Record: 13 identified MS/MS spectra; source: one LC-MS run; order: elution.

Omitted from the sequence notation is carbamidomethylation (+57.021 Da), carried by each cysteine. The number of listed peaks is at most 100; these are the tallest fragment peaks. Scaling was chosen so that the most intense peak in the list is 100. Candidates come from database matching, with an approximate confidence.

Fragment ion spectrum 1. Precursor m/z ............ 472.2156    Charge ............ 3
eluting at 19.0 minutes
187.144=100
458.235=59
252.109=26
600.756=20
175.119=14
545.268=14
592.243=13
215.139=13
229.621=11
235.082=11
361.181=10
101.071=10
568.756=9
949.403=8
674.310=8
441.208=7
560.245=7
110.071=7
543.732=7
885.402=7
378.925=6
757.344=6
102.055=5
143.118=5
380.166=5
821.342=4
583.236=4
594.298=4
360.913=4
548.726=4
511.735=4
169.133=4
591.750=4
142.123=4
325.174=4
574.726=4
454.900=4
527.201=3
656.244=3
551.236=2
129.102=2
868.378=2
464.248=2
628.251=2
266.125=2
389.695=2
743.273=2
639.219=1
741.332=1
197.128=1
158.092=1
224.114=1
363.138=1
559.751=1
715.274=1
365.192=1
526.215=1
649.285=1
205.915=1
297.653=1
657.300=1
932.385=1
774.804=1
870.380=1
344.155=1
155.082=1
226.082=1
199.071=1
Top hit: TINHQM[Oxidation]ESPGER
ID confidence: very strong, 99%
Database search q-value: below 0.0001
Order not shown by the fragments: G10-E11
Annotated peaks: 175.119: y1, 361.181: y3, 458.235: y4, 229.621: y4++, 545.268: y5, 674.310: y6, 821.342: y7, 949.403: y8, 543.732: y9++, 600.756: y10++, 657.300: y11++, 215.139: b2, 594.298: b5, 297.653: b5++, 741.332: b6, 870.380: b7, 158.092: y1-NH3, 344.155: y3-NH3, 441.208: y4-NH3, 757.344: y7-CH4SO, 885.402: y8-CH4SO, 932.385: y8-NH3, 511.735: y9-CH4SO++, 568.756: y10-CH4SO++, 591.750: y10-H2O++, 592.243: y10-NH3++, 197.128: b2-H2O, 187.144: a2, 155.082: int PG, 224.114: int NH-CO, 252.109: int NH, 266.125: int HQ, 365.192: int INH, 380.166: int NHQ, 527.201: int NHQM[Oxidation], 101.071: immonium Q, 102.055: immonium E, 110.071: immonium H

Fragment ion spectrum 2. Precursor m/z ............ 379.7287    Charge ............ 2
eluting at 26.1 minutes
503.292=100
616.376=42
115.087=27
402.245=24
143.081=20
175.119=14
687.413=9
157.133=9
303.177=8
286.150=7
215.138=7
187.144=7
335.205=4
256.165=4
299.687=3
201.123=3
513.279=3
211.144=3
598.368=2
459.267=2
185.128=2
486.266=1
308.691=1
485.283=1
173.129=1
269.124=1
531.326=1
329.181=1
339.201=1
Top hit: AAITVQR
ID confidence: very strong, 99%
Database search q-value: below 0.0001
Order not shown by the fragments: none
Annotated peaks: 175.119: y1, 303.177: y2, 402.245: y3, 503.292: y4, 616.376: y5, 308.691: y5++, 687.413: y6, 143.081: b2, 256.165: b3, 286.150: y2-NH3, 485.283: y4-H2O, 486.266: y4-NH3, 598.368: y5-H2O, 299.687: y5-H2O++, 335.205: y6-H2O++, 339.201: b4-H2O, 115.087: a2, 157.133: int AI-CO, 173.129: int TV-CO, 185.128: int AI, 187.144: int IT-CO, 201.123: int TV, 215.138: int IT, 329.181: int TVQ

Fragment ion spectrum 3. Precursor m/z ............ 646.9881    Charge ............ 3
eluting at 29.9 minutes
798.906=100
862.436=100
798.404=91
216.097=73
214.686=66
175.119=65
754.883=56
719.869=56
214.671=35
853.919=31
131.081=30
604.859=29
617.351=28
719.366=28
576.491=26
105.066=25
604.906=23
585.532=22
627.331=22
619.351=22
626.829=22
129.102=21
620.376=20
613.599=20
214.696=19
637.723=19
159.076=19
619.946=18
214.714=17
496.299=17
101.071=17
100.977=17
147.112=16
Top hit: SQQSAGQGLGEAPRPHYR
ID confidence: strong, 90%
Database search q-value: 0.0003
Order not shown by the fragments: S1-Q2, G6-Q7, G8-Y17
Annotated peaks: 175.119: y1, 626.829: y11++, 719.366: y13++, 754.883: y14++, 798.404: y15++, 862.436: y16++, 216.097: b2, 853.919: y16-NH3++, 101.071: immonium Q, 627.331: y11++ 13C, 798.906: y15++ 13C

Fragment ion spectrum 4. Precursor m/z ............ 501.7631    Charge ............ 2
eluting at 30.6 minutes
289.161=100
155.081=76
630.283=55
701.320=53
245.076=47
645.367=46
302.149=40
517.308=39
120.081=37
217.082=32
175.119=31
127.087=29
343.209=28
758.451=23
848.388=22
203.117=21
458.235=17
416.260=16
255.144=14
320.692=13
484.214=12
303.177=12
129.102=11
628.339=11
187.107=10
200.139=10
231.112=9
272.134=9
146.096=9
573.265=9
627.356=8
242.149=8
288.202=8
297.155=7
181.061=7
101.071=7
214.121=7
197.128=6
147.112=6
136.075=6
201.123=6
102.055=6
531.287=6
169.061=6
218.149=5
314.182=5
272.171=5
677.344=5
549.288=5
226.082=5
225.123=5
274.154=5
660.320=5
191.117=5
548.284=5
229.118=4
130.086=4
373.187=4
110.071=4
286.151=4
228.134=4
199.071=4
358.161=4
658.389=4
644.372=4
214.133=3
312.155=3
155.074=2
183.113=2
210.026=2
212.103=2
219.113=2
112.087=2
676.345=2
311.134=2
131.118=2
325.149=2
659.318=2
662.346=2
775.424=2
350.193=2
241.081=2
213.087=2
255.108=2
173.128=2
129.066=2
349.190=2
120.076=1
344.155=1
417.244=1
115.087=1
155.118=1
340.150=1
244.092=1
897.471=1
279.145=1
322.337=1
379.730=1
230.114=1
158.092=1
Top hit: DEIQTIQR
ID confidence: very strong, 99%
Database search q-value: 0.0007
Order not shown by the fragments: D1-E2
Annotated peaks: 175.119: y1, 303.177: y2, 416.260: y3, 517.308: y4, 645.367: y5, 758.451: y6, 379.730: y6++, 245.076: b2, 358.161: b3, 158.092: y1-NH3, 286.151: y2-NH3, 627.356: y5-H2O, 628.339: y5-NH3, 314.182: y5-H2O++, 340.150: b3-H2O, 217.082: a2, 101.071: immonium Q, 102.055: immonium E, 112.087: immonium R-NH3

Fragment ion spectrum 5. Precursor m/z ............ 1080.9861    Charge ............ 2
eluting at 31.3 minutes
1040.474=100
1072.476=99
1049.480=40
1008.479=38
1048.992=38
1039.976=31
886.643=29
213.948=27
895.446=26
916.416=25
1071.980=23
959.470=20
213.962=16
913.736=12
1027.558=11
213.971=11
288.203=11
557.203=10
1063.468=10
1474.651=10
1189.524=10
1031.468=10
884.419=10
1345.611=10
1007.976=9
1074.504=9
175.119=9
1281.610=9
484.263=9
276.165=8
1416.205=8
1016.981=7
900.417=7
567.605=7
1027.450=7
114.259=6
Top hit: QGGSPM[Oxidation]IEGVDDAKEM[Oxidation]AHTR
ID confidence: strong, 90%
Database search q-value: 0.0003
Order not shown by the fragments: Q1-S4, P5-I7, G9-V10, A13-M16, A17-H18
Annotated peaks: 175.119: y1, 276.165: y2, 484.263: y4, 959.470: y8, 1074.504: y9, 1189.524: y10, 1345.611: y12, 1474.651: y13, 916.416: y16++, 1281.610: y12-CH4SO, 884.419: y16-CH4SO++, 557.203: b6-NH3, 1071.980: parent-H2O++, 1072.476: parent-NH3++

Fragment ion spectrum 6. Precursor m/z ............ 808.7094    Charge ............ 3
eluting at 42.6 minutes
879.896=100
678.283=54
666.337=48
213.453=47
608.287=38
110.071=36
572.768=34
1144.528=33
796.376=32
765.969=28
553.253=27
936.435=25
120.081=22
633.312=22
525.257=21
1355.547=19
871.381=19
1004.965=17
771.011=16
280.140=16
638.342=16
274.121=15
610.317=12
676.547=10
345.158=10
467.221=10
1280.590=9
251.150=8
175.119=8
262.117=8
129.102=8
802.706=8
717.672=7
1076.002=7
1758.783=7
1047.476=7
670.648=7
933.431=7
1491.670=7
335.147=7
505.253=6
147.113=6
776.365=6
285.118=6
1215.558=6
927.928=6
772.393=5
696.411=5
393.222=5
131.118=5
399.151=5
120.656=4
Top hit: ICAAHLPTESEAPNHYQAVCR
ID confidence: very strong, 99%
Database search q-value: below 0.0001
Order not shown by the fragments: P7-E11, A18-V19
Annotated peaks: 175.119: y1, 335.147: y2, 505.253: y4, 633.312: y5, 796.376: y6, 933.431: y7, 467.221: y7++, 1047.476: y8, 1144.528: y9, 572.768: y9++, 1215.558: y10, 608.287: y10++, 1758.783: y15, 879.896: y15++, 936.435: y16++, 1004.965: y17++, 1076.002: y19++, 717.672: y19+++, 771.011: y20+++, 274.121: b2, 345.158: b3, 553.253: b5, 666.337: b6, 1280.590: b12, 871.381: y15-NH3++, 927.928: y16-NH3++, 525.257: a5, 638.342: a6, 802.706: parent-H2O+++, 251.150: int HL, 280.140: int AAH, 393.222: int AAHL, 110.071: immonium H

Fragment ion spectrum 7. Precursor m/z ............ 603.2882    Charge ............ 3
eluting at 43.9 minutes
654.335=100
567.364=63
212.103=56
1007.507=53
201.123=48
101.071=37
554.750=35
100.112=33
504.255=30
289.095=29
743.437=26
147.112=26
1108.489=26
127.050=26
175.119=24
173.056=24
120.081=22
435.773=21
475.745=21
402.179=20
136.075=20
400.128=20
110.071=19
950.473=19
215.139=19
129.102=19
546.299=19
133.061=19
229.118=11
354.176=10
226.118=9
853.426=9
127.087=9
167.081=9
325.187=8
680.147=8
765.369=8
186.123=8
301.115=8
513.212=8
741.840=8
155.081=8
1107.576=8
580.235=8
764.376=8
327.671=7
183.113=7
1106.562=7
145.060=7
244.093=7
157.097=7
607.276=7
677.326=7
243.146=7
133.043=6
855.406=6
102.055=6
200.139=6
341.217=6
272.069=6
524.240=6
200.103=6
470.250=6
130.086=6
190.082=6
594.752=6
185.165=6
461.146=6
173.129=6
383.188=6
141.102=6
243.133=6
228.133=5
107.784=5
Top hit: GDQCQLVGPAQPSHWK
ID confidence: very strong, 99%
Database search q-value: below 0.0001
Order not shown by the fragments: G1-D2, Q5-L6, A10-Q11, P12-S13, H14-W15
Annotated peaks: 147.112: y1, 470.250: y3, 654.335: y5, 327.671: y5++, 853.426: y7, 950.473: y8, 475.745: y8++, 1007.507: y9, 504.255: y9++, 1106.562: y10, 173.056: b2, 301.115: b3, 461.146: b4, 129.102: y1-H2O, 130.086: y1-NH3, 764.376: y6-H2O, 765.369: y6-NH3, 383.188: y6-NH3++, 145.060: a2, 226.118: int GPA, 325.187: int VGPA, 341.217: int QLV, 354.176: int GPAQ, 402.179: int CQL, 101.071: immonium Q, 110.071: immonium H, 133.043: immonium C(cam)

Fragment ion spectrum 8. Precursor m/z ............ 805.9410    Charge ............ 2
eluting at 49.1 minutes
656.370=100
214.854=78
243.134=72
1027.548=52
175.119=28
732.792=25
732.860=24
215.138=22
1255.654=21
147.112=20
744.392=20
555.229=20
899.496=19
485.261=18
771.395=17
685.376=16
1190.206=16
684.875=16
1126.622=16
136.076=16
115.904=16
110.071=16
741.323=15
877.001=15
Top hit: EIIEVQKDPEALAR
ID confidence: very strong, 99%
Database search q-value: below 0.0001
Order not shown by the fragments: E1-I2, P9-A13
Annotated peaks: 175.119: y1, 656.370: y6, 771.395: y7, 899.496: y8, 1027.548: y9, 1126.622: y10, 1255.654: y11, 684.875: y12++, 243.134: b2, 485.261: b4, 215.138: a2, 685.376: y12++ 13C

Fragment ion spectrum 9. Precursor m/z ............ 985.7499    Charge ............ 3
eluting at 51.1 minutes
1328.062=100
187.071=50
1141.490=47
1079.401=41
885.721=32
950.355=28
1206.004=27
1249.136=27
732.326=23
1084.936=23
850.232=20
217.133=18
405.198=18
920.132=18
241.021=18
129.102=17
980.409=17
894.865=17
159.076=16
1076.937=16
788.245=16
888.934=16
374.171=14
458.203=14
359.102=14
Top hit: GENPFEIQDHPQDQQIEGDEEDEEK
ID confidence: strong, 90%
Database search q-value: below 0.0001
Order not shown by the fragments: G1-E2, P4-F5, Q8-H10, P11-I16, G18-D22, E23-K25
Annotated peaks: 405.198: y3, 950.355: y8, 1079.401: y9, 894.865: y15++, 1084.936: y18++, 1141.490: y19++, 1206.004: y20++, 1328.062: y22++, 187.071: b2, 129.102: y1-H2O, 159.076: a2, 374.171: int PFE

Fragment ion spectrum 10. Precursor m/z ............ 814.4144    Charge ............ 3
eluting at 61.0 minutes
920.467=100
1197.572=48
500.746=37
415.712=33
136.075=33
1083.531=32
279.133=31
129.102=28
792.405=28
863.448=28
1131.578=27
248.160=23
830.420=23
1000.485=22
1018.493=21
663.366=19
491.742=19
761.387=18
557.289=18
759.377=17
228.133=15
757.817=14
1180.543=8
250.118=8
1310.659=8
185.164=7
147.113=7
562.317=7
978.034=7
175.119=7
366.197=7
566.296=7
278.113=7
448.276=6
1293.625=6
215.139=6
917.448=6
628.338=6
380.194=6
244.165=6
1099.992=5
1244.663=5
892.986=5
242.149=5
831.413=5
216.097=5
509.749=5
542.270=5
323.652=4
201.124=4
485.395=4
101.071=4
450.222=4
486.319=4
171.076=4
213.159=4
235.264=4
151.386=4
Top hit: KNQM[Oxidation]QIASTLLNYGAETNTVTK
ID confidence: very strong, 99%
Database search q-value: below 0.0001
Order not shown by the fragments: K1-Q5, T19-V20
Annotated peaks: 147.113: y1, 248.160: y2, 448.276: y4, 562.317: y5, 663.366: y6, 792.405: y7, 863.448: y8, 920.467: y9, 1083.531: y10, 542.270: y10++, 1197.572: y11, 1310.659: y12, 323.652: b5++, 759.377: b6, 380.194: b6++, 830.420: b7, 415.712: b7++, 917.448: b8, 1018.493: b9, 509.749: b9++, 1131.578: b10, 566.296: b10++, 1244.663: b11, 761.387: b13++, 129.102: y1-H2O, 1180.543: y11-NH3, 1293.625: y12-NH3, 450.222: b8-H2O++, 1000.485: b9-H2O, 500.746: b9-H2O++, 557.289: b10-H2O++, 201.124: int TV, 215.139: int TL, 216.097: int TN, 228.133: int LN, 242.149: int QI, 250.118: int NY-CO, 278.113: int NY, 101.071: immonium Q, 136.075: immonium Y

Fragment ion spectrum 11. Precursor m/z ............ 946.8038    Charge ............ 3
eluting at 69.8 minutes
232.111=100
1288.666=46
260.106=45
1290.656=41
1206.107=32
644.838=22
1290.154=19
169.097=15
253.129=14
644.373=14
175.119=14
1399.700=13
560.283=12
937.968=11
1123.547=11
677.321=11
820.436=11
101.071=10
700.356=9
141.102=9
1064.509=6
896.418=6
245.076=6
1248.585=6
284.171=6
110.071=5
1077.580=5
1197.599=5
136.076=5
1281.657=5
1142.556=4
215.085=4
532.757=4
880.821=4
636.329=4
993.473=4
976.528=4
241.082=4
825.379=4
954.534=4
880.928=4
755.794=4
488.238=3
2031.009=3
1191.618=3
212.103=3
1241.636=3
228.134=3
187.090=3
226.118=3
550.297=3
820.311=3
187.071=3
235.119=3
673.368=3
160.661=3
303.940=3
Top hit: CVPAPGAGVGGGAGSGAVQPNTGVFIFEHK
ID confidence: strong, 90%
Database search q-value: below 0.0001
Order not shown by the fragments: C1-V2, P5-Q19, G23-V24, F27-E28, H29-K30
Annotated peaks: 284.171: y2, 560.283: y4, 673.368: y5, 820.436: y6, 976.528: y8, 1077.580: y9, 1191.618: y10, 1288.666: y11, 644.838: y11++, 1206.107: y26++, 1241.636: y27++, 1290.154: y28++, 260.106: b2, 636.329: y11-NH3++, 1399.700: y12-NH3, 700.356: y12-NH3++, 1197.599: y26-NH3++, 1281.657: y28-NH3++, 232.111: a2, 141.102: int PA-CO, 169.097: int PA, 212.103: int PN, 226.118: int QP, 228.134: int VQ, 101.071: immonium Q, 110.071: immonium H, 1290.656: y28++ 13C

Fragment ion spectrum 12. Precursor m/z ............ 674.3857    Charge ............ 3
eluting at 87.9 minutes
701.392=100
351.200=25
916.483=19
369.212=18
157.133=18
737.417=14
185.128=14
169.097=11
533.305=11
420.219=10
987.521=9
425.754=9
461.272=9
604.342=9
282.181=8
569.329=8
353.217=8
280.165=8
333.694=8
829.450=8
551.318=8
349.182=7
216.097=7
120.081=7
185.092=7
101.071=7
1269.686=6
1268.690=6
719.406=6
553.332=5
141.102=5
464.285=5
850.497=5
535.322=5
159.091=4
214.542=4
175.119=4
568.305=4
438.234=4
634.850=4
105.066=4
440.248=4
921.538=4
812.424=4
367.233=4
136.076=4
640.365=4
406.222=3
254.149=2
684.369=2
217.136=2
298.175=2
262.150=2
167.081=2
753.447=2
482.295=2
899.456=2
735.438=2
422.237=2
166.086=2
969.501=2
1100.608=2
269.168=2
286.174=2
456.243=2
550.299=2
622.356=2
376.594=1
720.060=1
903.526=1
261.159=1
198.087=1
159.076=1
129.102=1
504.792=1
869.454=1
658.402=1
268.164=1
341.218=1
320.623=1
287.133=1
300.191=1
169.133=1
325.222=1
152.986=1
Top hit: ALPSLASLPALASQPALASSR
ID confidence: very strong, 99%
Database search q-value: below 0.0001
Order not shown by the fragments: A1-L2
Annotated peaks: 175.119: y1, 262.150: y2, 349.182: y3, 420.219: y4, 533.305: y5, 604.342: y6, 701.392: y7, 351.200: y7++, 829.450: y8, 916.483: y9, 987.521: y10, 1100.608: y11, 1268.690: y13, 634.850: y13++, 185.128: b2, 282.181: b3, 369.212: b4, 482.295: b5, 553.332: b6, 640.365: b7, 753.447: b8, 850.497: b9, 921.538: b10, 684.369: y7-NH3, 812.424: y8-NH3, 406.222: y8-H2O++, 899.456: y9-NH3, 969.501: y10-H2O, 464.285: b5-H2O, 535.322: b6-H2O, 622.356: b7-H2O, 735.438: b8-H2O, 903.526: b10-H2O, 157.133: a2, 341.218: a4, 141.102: int PA-CO, 159.076: int AS, 167.081: int PS-H2O, 169.097: int PA, 185.092: int PS, 198.087: int SQ-H2O, 216.097: int SQ, 280.165: int LPS-H2O, 287.133: int ASQ, 298.175: int LPS, 353.217: int PALA, 440.248: int PALAS, 456.243: int PSLAS, 568.305: int PALASQ, 569.329: int PSLASL, 101.071: immonium Q, 1269.686: y13 13C

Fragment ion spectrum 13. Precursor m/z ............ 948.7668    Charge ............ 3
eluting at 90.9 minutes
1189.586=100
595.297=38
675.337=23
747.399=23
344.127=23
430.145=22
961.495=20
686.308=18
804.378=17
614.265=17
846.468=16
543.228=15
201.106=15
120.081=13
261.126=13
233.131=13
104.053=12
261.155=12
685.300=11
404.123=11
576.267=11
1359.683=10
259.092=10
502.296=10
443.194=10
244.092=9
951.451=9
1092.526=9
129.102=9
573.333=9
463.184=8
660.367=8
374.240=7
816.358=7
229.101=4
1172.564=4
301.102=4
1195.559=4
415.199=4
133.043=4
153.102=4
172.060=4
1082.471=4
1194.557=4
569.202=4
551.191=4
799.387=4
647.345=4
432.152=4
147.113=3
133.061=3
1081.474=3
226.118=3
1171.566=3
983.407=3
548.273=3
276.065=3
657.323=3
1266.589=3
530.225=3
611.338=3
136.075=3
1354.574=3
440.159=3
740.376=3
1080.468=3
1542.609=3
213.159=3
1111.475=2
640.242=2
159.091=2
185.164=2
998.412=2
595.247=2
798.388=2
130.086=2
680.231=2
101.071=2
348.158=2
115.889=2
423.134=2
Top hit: M[Oxidation]LSDLVEFCDQMGLPMDVSSAGALNK
ID confidence: very strong, 99%
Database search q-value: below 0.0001
Order not shown by the fragments: M1-L2, D10-Q11, G22-A23
Annotated peaks: 147.113: y1, 261.155: y2, 374.240: y3, 502.296: y5, 573.333: y6, 660.367: y7, 747.399: y8, 846.468: y9, 961.495: y10, 1092.526: y11, 1189.586: y12, 595.297: y12++, 1359.683: y14, 261.126: b2, 348.158: b3, 463.184: b4, 576.267: b5, 675.337: b6, 804.378: b7, 951.451: b8, 1111.475: b9, 1354.574: b11, 1542.609: b13, 129.102: y1-H2O, 130.086: y1-NH3, 1171.566: y12-H2O, 1172.564: y12-NH3, 611.338: b6-CH4SO, 657.323: b6-H2O, 740.376: b7-CH4SO, 233.131: a2, 548.273: a5, 647.345: a6, 185.164: int LV-CO, 201.106: int PM-CO, 213.159: int LV, 229.101: int PM, 244.092: int DQ, 276.065: int CD, 344.127: int PMD, 404.123: int CDQ, 423.134: int FCD, 432.152: int DQMG, 443.194: int PMDV, 530.225: int PMDVS, 551.191: int FCDQ, 101.071: immonium Q, 104.053: immonium M, 120.081: immonium F, 133.043: immonium C(cam)

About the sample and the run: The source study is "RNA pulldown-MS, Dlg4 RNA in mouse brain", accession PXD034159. Organism: Mus musculus. Recorded for this sample: material: brain lysate; extract: RNA pulldown eluate (biotin elution). Proteins were subjected to digestion with trypsin. The experiment used Q Exactive HF as its mass spectrometer.